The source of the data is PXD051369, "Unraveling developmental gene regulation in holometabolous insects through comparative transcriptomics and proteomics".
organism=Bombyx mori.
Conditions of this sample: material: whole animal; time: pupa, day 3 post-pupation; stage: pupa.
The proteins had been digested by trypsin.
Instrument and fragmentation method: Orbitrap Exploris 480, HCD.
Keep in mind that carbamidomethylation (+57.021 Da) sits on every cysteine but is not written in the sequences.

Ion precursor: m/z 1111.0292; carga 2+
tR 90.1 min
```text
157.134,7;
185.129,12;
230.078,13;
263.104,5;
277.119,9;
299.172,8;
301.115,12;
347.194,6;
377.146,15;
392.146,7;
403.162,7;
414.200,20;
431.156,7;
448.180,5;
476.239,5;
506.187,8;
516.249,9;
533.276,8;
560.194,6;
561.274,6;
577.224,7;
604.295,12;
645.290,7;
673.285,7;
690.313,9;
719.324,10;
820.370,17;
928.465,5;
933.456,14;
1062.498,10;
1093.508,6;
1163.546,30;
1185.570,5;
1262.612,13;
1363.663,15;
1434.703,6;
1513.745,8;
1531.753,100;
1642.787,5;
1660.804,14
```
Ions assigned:
  347.194 y3 +AEK
  476.239 y4 +E
  604.295 y5 +Q
  719.324 y6 +D
  820.370 y7 +T
  933.456 y8 +L
  1062.498 y9 +E
  1163.546 y10 +T
  1262.612 y11 +V
  1363.663 y12 +T
  1434.703 y13 +A
  1531.753 y14 +P
  1660.804 y15 +E
  185.129 b2 +LA
  299.172 b3 +N
  414.200 b4 +D
  561.274 b5 +F
  690.313 b6 +E
  1513.745 y14-H2O
  1642.787 y15-H2O
  673.285 b6-NH3
  157.134 a2
  533.276 a5
  230.078 int(ND)
  263.104 int(DF)
  277.119 int(FE)
  301.115 int(AND)
  377.146 int(NDF)
  392.146 int(DFE)
  448.180 int(ANDF)
  506.187 int(NDFE)
Hits: {"LANDFEPATVTELTDQEAEK": "almost certain"}
PTMs: none | Formula: C95H149N23O38 | Monoisotopic mass: 2220.0434 Da | Explained intensity: 88% | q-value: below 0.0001 | Observed mass: 2220.044 Da | Order not fixed by the main ion series: L1-A2, A18-K20